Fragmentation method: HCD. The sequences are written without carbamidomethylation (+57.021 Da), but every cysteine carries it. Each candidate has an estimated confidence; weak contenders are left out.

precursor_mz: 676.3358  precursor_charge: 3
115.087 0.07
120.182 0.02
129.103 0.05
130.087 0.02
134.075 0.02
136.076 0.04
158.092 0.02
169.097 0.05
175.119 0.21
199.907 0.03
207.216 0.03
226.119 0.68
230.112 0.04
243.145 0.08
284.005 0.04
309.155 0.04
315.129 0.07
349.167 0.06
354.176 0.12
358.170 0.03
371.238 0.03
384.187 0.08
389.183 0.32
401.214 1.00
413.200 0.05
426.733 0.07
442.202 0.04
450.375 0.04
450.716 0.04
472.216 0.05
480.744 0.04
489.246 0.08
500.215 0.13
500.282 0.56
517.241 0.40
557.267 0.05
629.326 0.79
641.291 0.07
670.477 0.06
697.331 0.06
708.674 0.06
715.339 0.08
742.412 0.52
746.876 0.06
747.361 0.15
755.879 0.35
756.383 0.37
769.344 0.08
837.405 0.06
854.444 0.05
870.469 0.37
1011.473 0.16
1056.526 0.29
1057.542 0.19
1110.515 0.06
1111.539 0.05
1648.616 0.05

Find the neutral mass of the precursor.
Computed: 2025.986 Da. Method: (m/z − 1.00728) × 3.

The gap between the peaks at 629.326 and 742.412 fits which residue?
The peaks are 113.086 apart, matching leucine or isoleucine (L/I) with residue mass 113.084.

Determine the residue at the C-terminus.
That is arginine (R).

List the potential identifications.
GAPQYPAGTQGEQLEVPER - 99%

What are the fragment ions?
- imm. Y, 136.076
- y1-NH3, 158.092
- internal-AP, 169.097
- y1, 175.119
- b3, 226.119
- internal-TQ, 230.112
- internal-QGE, 315.129
- b4, 354.176
- internal-AGTQ, 358.170
- y3-NH3, 384.187
- internal-PQY, 389.183
- y3, 401.214
- y7-H2O++, 426.733
- a5, 489.246
- b5-NH3, 500.215
- y4, 500.282
- b5, 517.241
- y5, 629.326
- y6, 742.412
- y14-H2O++, 746.876
- y14-NH3++, 747.361
- y14++, 755.879
- y14++ isotope, 756.383
- y15++, 837.405
- y7, 870.469
- y9, 1056.526